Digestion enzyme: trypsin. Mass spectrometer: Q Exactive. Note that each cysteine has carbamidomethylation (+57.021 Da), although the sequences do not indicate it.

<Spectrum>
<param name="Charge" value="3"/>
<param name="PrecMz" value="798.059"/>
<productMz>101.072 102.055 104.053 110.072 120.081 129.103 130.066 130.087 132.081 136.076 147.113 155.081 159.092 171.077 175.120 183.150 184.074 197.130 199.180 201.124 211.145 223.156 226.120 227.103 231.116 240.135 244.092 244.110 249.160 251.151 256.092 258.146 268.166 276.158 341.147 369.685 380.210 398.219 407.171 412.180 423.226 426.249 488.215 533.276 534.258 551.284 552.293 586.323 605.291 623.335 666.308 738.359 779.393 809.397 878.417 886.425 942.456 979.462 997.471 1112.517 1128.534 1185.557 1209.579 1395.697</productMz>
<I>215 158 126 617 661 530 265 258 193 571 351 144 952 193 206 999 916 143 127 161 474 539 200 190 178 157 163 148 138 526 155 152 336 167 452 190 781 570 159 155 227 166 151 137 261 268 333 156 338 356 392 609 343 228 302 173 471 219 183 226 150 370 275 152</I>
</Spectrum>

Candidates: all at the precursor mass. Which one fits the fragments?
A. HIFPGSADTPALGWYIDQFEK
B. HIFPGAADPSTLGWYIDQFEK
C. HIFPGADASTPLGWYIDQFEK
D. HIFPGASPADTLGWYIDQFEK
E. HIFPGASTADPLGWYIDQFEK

C = HIFPGADASTPLGWYIDQFEK. Count the b and y ions that match: 12 for A, 14 for B, 18 for C, 13 for D and 15 for E.

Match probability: 0.99
Ions assigned: 101.07 (Q immonium); 102.06 (E immonium); 110.07 (H immonium); 120.08 (F immonium); 129.10 (y1-18); 130.07 (y2-17^2); 130.09 (y1-17); 136.08 (Y immonium); 147.11 (y1); 155.08 (int. PG); 159.09 (W immonium); 183.15 (int. PL-28); 211.15 (int. PL); 223.16 (a2); 226.12 (int. PGA); 244.09 (int. DQ); 244.11 (int. GW); 251.15 (b2); 258.15 (y2-18); 268.17 (int. PLG); 276.16 (y2); 341.15 (int. PGAD); 369.69 (b7^2); 380.21 (b3-18); 398.22 (b3); 407.17 (int. GWY); 412.18 (int. PGADA); 423.23 (y3); 533.28 (y4-18); 534.26 (y4-17); 551.28 (y4); 552.29 (b5); 623.34 (b6); 666.31 (y5); 738.36 (b7); 779.39 (y6); 809.40 (b8); 878.42 (b9-18); 942.46 (y7); 979.46 (b10-18); 997.47 (b10); 1128.53 (y8); 1185.56 (y9); 1395.70 (y11)